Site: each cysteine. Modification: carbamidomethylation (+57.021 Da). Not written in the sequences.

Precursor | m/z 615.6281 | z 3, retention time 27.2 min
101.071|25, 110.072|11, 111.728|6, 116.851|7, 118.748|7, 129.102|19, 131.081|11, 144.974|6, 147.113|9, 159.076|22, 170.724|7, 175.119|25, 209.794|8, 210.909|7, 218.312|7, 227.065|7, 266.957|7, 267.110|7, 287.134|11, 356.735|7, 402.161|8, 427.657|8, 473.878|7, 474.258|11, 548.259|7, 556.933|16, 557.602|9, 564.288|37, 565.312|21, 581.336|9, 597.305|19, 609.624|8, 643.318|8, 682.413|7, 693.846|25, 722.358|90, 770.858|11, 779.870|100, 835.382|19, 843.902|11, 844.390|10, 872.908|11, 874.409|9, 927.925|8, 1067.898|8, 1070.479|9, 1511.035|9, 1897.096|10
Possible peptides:
1) TGQDGGTTPRPSAAGGGAMR [90%]
Formula: C72H121N27O28S | Calculated monoisotopic mass: 1843.8595 Da | Precursor error: +1.6 ppm | Matched intensity: 58% | Cleavages seen: 8 of 19 | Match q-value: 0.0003 | Order not fixed by the main ion series: T1-G2, G6-T8, P9-R10, P11-A14, G15-M19
Peak labels:
  175.119 y1+
  548.259 y6+
  874.409 y10+
  564.288 y12++
  693.846 y15++
  722.358 y16++
  779.870 y17++
  843.902 y18++
  159.076 b2+
  287.134 b3+
  402.161 b4+
  770.858 y17-H2O++
  835.382 y18-NH3++
  131.081 a2+
  609.624 parent-H2O+++
  101.071 imm(Q)

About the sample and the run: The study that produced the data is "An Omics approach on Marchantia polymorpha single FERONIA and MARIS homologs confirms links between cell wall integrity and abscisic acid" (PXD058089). The sample derives from Marchantia polymorpha. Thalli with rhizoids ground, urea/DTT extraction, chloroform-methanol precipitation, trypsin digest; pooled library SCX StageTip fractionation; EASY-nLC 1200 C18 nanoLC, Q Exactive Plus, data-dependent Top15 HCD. The sample: run type: fraction series; material: thallus with rhizoids; pooled conditions: Tak-1, Tak-2, Mpfer-1, Mpmri-1; extract: strong cation exchange fractionation; fraction: SCX fraction 8. Proteolytic enzyme: trypsin. How were the spectra acquired? On Q Exactive Plus, using HCD.